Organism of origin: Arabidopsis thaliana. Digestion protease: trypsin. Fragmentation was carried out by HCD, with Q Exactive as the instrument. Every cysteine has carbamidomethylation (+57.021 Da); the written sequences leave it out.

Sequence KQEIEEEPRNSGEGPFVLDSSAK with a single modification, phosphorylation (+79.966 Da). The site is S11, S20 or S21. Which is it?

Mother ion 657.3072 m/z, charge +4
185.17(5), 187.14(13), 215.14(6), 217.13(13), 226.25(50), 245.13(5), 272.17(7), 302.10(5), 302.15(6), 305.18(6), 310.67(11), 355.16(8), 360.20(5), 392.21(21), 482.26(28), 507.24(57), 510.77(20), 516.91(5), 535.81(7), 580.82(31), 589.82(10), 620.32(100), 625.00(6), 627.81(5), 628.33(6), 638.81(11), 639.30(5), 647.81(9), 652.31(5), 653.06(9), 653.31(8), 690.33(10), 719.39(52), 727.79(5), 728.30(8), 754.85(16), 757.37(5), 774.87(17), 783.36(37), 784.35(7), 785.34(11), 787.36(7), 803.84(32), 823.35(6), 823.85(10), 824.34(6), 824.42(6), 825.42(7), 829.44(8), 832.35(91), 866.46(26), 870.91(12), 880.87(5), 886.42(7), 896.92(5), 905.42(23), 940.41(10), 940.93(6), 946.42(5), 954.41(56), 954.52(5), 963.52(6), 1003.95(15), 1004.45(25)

The modification sits at S11, so the peptide is KQEIEEEPRNS[Phospho]GEGPFVLDSSAK. The assignment to S11 agrees with y5 at 507.24, y6 at 620.32 and b14 2+ at 832.35, while the assignment to S20 does not. On the basis of y5 at 507.24, y6 at 620.32 and b14 2+ at 832.35, the site that fits is S11, not S21.

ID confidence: 0.99
Matched peaks:
217.13 → int PF-CO
245.13 → int PF
302.15 → y6-NH3 2+
305.18 → y3
310.67 → y6 2+
360.20 → y7 2+
392.21 → y4
482.26 → y9 2+
507.24 → y5
510.77 → y10 2+
620.32 → y6
628.33 → b5
690.33 → b12-H3PO4 2+
719.39 → y7
754.85 → b13-H3PO4 2+
757.37 → b6
783.36 → b14-H3PO4 2+
803.84 → b13 2+
823.35 → b14-H2O 2+
823.85 → b14-H2O 2+ 13C
832.35 → b14 2+
866.46 → y8
870.91 → y16 2+
880.87 → b15 2+
886.42 → b7
905.42 → b16-H3PO4 2+
954.41 → b16 2+
963.52 → y9
1003.95 → b17 2+
1004.45 → b17 2+ 13C